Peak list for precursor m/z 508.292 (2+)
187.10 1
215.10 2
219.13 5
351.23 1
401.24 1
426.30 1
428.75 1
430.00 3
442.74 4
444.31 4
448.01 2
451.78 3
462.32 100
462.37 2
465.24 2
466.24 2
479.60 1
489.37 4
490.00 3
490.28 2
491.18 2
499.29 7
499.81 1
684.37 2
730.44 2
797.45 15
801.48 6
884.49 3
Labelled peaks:
* 219.13 = y2+
* 730.44 = y6+
* 801.48 = y7+
* 401.24 = y7++
* 215.10 = b2+
* 684.37 = b6+
* 797.45 = b7+
* 884.49 = b8+
* 442.74 = b8++
* 499.29 = parent-H2O++
Ranking:
* DVAERLLSL (99%)
Matched intensity: 26%
Cleavages seen: 5 of 8
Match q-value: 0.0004
From protein: Maestro heat-like repeat-containing protein family member 1 (MROH1, Q8NDA8)
Residues: 1011-1019
Protein's organism: Homo sapiens
Neutral mass: 1014.569 Da

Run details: Sampled organism(s): Homo sapiens. The sample: material: peripheral blood mononuclear cells; clinical group: acute myeloid leukemia; extract: HLA-bound peptides (immunoprecipitation). Data were acquired on peptides that had not been treated with a protease. Note that fragmentation was by CID.